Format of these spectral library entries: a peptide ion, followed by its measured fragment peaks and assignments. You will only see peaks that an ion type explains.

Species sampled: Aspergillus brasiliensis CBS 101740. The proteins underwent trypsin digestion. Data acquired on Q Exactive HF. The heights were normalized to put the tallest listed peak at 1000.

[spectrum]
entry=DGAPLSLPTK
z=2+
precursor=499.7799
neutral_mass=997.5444
m/z;intensity;Annotation
70.066;458;immonium P
84.081;291;immonium K-NH3
86.097;1000;immonium L/I
129.102;356;y1-H2O
147.113;259;y1
173.056;521;b2
345.215;217;y3
378.237;222;y7(2+)
545.329;225;y5
755.467;227;y7
Estimated confidence: 99%